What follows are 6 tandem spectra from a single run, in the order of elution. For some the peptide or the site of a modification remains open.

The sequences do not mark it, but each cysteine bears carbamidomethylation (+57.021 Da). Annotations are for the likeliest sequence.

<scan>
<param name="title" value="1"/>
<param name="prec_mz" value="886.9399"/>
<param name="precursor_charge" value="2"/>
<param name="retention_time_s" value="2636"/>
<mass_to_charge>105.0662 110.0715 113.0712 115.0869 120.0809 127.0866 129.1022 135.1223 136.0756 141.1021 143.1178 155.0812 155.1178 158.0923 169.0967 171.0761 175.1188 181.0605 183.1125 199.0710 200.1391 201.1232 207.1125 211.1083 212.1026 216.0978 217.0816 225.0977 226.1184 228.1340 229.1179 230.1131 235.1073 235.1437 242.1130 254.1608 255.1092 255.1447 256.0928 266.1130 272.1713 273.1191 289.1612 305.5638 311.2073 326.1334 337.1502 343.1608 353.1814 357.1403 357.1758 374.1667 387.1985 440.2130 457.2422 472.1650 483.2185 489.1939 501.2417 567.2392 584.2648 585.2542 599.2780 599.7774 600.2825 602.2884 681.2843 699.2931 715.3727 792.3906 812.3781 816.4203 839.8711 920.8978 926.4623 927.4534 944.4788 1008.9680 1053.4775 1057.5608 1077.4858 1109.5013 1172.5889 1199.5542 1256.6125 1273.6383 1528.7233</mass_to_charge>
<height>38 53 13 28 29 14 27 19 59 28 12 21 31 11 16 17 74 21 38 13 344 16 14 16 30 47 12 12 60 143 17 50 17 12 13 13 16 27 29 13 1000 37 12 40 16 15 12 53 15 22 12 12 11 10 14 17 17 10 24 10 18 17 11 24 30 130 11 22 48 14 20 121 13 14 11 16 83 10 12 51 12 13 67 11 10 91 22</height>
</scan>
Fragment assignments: {"158.0923": "y1-17", "175.1188": "y1", "199.0710": "internal TD-18", "200.1391": "a2", "201.1232": "internal ID-28", "211.1083": "b2-17", "212.1026": "internal QT-18", "216.0978": "internal TN", "217.0816": "internal TD", "228.1340": "b2", "229.1179": "internal ID", "230.1131": "internal QT", "254.1608": "y2-18", "255.1447": "y2-17", "272.1713": "y2", "273.1191": "internal DR(+0.98)", "326.1334": "b3-17", "343.1608": "b3", "357.1758": "internal DLQ", "374.1667": "internal DR(+0.98)T", "387.1985": "y3", "483.2185": "b4-17", "489.1939": "internal DR(+0.98)TD", "501.2417": "y4", "584.2648": "b5-17", "602.2884": "y5", "699.2931": "b6-17", "715.3727": "y6", "812.3781": "b7-17", "816.4203": "y7", "926.4623": "y8-18", "927.4534": "y8-17", "944.4788": "y8", "1057.5608": "y9", "1172.5889": "y10", "1256.6125": "y11-17", "1273.6383": "y11", "1528.7233": "y13-17"}
Interpretation: NIDR(+0.98)TDLQTITNDPR
Est. probability: 99%
Close rivals: none found
Taxon: Mus musculus

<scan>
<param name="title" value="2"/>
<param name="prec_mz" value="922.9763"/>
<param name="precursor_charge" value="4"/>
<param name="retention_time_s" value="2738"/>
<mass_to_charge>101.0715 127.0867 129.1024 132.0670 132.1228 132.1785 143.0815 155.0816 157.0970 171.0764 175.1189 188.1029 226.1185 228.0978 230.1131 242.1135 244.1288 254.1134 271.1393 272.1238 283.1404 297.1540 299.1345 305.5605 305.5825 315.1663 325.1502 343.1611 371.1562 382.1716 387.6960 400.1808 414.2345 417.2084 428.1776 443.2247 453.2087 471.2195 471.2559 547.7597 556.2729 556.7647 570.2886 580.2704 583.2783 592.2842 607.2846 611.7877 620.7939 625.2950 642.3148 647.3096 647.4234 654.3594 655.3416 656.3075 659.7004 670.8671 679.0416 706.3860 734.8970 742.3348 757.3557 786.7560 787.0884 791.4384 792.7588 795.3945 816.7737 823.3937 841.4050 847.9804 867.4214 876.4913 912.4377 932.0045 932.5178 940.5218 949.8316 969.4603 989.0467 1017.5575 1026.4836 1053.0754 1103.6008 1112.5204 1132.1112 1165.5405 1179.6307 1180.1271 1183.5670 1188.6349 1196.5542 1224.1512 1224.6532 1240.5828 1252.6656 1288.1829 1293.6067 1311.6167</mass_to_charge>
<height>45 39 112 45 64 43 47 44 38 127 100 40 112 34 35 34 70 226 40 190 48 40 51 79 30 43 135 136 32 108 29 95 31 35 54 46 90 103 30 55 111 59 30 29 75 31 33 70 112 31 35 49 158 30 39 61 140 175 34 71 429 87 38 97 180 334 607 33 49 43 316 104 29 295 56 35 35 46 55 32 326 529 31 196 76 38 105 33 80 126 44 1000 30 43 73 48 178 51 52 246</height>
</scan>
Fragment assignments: {"127.0867": "a2", "155.0816": "b2", "175.1189": "y1", "242.1135": "b3", "271.1393": "a4", "299.1345": "b4", "400.1808": "a5", "428.1776": "b5", "642.3148": "b7"}
Interpretation: GPSGELTVDGSERTVRLPN(+0.98)LRPGTTYHVEVHGVR via the M+2 peak
Est. probability: 35%
Close rivals: GPSGELTVDGSERTVRLPNLRPGTTYHVEVHGVR via the M+3 peak 25%

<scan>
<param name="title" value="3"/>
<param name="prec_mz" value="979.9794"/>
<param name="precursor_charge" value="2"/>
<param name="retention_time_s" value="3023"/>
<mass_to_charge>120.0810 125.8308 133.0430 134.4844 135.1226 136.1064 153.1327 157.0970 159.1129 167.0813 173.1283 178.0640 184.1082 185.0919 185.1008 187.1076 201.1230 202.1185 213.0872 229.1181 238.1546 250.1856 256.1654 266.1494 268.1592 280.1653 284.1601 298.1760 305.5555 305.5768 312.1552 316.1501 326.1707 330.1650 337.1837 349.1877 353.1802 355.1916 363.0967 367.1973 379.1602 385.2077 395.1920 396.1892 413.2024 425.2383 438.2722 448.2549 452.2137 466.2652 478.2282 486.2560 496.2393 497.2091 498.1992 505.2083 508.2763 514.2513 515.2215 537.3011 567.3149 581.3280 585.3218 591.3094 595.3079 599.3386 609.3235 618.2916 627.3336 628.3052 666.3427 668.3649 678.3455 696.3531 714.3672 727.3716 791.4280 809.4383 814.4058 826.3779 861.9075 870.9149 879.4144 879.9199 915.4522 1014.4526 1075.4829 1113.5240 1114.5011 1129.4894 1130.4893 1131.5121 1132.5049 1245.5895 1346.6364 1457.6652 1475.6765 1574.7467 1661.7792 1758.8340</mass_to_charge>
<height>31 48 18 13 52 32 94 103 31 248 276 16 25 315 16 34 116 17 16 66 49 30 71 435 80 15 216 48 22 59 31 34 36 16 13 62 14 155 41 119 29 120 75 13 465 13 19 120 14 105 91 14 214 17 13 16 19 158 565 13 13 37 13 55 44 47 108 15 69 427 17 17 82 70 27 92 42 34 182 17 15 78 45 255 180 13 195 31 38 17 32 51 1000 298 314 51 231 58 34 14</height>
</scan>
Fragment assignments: {"133.0430": "imm C(cam)", "135.1226": "y1-18", "136.1064": "y1-17", "153.1327": "y1", "157.0970": "internal PS-28", "159.1129": "internal SV-28", "167.0813": "internal PS-18", "173.1283": "a2", "185.0919": "internal PS", "187.1076": "internal SV", "201.1230": "b2", "229.1181": "internal VE", "266.1494": "internal PSV-18", "268.1592": "y2", "280.1653": "b3-18", "284.1601": "internal PSV", "298.1760": "b3", "312.1552": "internal VET-18", "316.1501": "internal SVE", "330.1650": "internal VET", "337.1837": "y3-18", "355.1916": "y3", "363.0967": "internal CSD", "367.1973": "b4-18", "385.2077": "b4", "413.2024": "internal PSVE", "466.2652": "b5-18", "497.2091": "y4-18", "498.1992": "y4-17", "514.2513": "internal PSVET", "515.2215": "y4", "595.3079": "b6-18", "627.3336": "internal PSVETL", "628.3052": "y5", "696.3531": "b7-18", "714.3672": "b7", "727.3716": "y6", "809.4383": "b8-18", "814.4058": "y7", "870.9149": "y16-18^2", "879.9199": "y16^2", "915.4522": "y8", "1075.4829": "y9", "1114.5011": "y10-18", "1132.5049": "y10", "1245.5895": "y11", "1346.6364": "y12", "1457.6652": "y13-18", "1475.6765": "y13", "1574.7467": "y14", "1661.7792": "y15", "1758.8340": "y16"}
Interpretation: SLPSVETLGCTSVICSDK(+6.02)
Est. probability: 99%
Close rivals: none found

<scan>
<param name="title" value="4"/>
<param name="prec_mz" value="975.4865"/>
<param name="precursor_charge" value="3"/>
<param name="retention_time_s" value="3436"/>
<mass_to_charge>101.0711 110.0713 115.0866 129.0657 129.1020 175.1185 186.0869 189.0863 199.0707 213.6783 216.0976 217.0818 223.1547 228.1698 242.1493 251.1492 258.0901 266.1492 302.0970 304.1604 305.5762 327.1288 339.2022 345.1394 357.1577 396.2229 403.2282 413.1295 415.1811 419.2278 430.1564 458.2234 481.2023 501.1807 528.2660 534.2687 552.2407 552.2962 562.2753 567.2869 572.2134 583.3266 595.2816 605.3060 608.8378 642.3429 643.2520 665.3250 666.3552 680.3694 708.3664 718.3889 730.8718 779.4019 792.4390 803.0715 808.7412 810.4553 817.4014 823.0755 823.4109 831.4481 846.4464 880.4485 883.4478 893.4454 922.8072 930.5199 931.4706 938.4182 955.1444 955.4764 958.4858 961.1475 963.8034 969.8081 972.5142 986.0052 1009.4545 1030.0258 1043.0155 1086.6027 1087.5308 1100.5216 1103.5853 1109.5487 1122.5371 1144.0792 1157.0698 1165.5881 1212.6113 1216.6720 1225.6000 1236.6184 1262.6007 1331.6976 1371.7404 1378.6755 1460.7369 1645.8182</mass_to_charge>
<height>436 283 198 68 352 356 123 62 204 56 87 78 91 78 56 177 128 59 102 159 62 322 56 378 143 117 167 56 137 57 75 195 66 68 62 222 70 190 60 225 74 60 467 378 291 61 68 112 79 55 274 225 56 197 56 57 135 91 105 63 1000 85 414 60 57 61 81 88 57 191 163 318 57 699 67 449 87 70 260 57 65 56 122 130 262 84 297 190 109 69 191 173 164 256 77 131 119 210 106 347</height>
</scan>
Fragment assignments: {"101.0711": "imm Q", "110.0713": "imm H", "175.1185": "y1", "186.0869": "internal GQ", "189.0863": "a2", "199.0707": "b2-18", "217.0818": "b2", "223.1547": "internal LH-28", "242.1493": "internal QL", "251.1492": "internal LH", "302.0970": "internal DDA", "304.1604": "y2", "327.1288": "b3-18", "345.1394": "b3", "403.2282": "y3", "415.1811": "internal LDDA", "430.1564": "internal GQED", "458.2234": "b4", "481.2023": "internal HLDD", "534.2687": "y4", "552.2962": "y9^2", "567.2869": "a5", "595.2816": "b5", "605.3060": "y5", "608.8378": "y10^2", "666.3552": "y11^2", "680.3694": "a6", "708.3664": "b6", "718.3889": "y6", "730.8718": "y12^2", "823.4109": "y14^2", "846.4464": "y7", "893.4454": "y15-17^2", "938.4182": "b8", "969.8081": "precursor-17^3", "1009.4545": "b9", "1043.0155": "y18-17^2", "1100.5216": "y19-17^2", "1103.5853": "y9", "1122.5371": "b10", "1157.0698": "y20-17^2", "1165.5881": "y20^2", "1216.6720": "y10", "1225.6000": "y21-17^2", "1262.6007": "b11-17", "1331.6976": "y11", "1460.7369": "y12", "1645.8182": "y14"}
Interpretation: DTQLHLDDALR(+0.98)GQEDLKEQLAMVER
Est. probability: 90%
Close rivals: none found

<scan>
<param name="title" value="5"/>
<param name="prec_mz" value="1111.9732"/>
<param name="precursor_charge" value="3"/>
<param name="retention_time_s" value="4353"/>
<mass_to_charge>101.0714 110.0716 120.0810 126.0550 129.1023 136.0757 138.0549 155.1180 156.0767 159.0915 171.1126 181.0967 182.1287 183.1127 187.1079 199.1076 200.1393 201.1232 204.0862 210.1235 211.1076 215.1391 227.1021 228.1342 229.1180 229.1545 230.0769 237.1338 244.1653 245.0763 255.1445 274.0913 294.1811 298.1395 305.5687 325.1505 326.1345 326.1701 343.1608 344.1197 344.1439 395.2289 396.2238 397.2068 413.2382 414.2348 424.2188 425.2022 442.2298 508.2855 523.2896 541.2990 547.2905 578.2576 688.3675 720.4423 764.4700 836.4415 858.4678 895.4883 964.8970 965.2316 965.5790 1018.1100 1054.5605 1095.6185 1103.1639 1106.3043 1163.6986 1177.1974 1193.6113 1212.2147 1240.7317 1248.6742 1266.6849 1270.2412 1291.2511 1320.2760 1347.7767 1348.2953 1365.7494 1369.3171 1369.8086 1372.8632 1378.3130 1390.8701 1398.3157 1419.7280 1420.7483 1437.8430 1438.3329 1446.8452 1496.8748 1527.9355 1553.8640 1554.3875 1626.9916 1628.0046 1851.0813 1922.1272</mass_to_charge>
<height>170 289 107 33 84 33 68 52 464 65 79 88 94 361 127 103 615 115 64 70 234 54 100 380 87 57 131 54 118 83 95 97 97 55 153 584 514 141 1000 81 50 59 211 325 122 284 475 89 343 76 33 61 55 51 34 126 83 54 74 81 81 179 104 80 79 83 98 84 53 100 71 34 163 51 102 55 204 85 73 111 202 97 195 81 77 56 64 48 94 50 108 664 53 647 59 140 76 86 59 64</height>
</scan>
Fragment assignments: {"101.0714": "a1", "110.0716": "imm H", "120.0810": "imm F", "156.0767": "y1", "171.1126": "internal GI", "181.0967": "internal PT-18", "199.1076": "internal PT", "200.1393": "a2", "210.1235": "b2-18", "211.1076": "b2-17", "215.1391": "internal TL", "228.1342": "b2", "237.1338": "y2-18", "255.1445": "y2", "325.1505": "b3-18", "326.1345": "b3-17", "343.1608": "b3", "413.2382": "internal PTLT", "414.2348": "a4", "424.2188": "b4-18", "425.2022": "b4-17", "442.2298": "b4", "541.2990": "internal PTLTGA", "720.4423": "y7", "764.4700": "y14^2", "1018.1100": "y19^2", "1103.1639": "y21^2", "1106.3043": "precursor-17^3", "1212.2147": "y23^2", "1240.7317": "y24^2", "1291.2511": "y25^2", "1398.3157": "y27^2", "1437.8430": "y28-18^2", "1438.3329": "y28-17^2", "1446.8452": "y28^2", "1527.9355": "y14", "1626.9916": "y15", "1628.0046": "y15+i", "1851.0813": "y17", "1922.1272": "y18"}
Interpretation: QVDVPTLTGAFGILASHVPTLQVLRPGLVVVH
Est. probability: 99%
Close rivals: none found
Taxon: Mus musculus

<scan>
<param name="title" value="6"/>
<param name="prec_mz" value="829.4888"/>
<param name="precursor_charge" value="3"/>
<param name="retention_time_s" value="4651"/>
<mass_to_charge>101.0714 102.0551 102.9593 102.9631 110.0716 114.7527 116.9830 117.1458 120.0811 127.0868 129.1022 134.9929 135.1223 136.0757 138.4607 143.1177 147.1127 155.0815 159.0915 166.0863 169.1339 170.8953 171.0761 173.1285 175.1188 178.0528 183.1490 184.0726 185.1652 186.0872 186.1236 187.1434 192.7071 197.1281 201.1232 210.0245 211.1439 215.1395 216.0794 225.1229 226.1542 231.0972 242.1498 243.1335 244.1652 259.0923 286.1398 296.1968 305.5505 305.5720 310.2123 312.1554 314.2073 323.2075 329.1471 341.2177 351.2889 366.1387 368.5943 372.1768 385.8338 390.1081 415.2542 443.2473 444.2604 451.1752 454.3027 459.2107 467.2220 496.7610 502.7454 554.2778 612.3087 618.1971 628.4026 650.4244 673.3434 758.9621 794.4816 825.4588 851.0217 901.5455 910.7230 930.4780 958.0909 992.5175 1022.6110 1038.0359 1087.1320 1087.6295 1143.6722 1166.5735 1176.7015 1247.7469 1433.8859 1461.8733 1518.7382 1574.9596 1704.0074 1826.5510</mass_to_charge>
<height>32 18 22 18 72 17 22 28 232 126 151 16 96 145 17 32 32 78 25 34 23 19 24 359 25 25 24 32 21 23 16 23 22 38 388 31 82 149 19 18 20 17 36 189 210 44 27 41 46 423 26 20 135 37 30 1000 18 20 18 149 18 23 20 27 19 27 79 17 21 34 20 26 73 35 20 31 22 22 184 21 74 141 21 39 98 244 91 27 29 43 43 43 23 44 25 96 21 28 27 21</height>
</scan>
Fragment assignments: {"101.0714": "imm Q", "102.0551": "imm E", "129.1022": "y1-18", "147.1127": "y1", "169.1339": "internal PV-28", "173.1285": "a2", "183.1490": "internal LP-28", "187.1434": "internal LT-28", "197.1281": "internal PV", "201.1232": "b2", "211.1439": "internal LP", "215.1395": "internal LT", "225.1229": "internal LE-18", "226.1542": "y2-18", "231.0972": "internal EE-28", "242.1498": "internal QL", "243.1335": "internal LE", "244.1652": "y2", "259.0923": "internal EE", "296.1968": "b3-18", "310.2123": "internal LPV", "314.2073": "b3", "323.2075": "y3-18", "341.2177": "y3", "372.1768": "internal LEE", "415.2542": "a4", "443.2473": "b4", "454.3027": "y4", "554.2778": "b5-18", "650.4244": "y6", "758.9621": "y13^2", "794.4816": "y14^2", "851.0217": "y15^2", "901.5455": "y16^2", "958.0909": "y17^2", "1022.6110": "y18^2", "1087.1320": "y19^2", "1087.6295": "y19^2+i", "1143.6722": "y20^2"}
Interpretation: SLLEELTLAENQLLRLPVLPPK
Est. probability: 99%
Close rivals: none found
Taxon: Mus musculus

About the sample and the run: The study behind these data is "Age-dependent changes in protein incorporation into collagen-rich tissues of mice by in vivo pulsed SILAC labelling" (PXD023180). This one is from Mus musculus. Male mice were fed a heavy-lysine SILAC diet for 3-week pulses at different ages (weaning to 7 weeks, with or without a 3-week light chase; 12–15 weeks; 42–45 weeks). The study measured new protein incorporation into cartilage, bone, skin and plasma to follow proteome turnover during skeletal growth and ageing. The protease used was trypsin. Fragmented by HCD.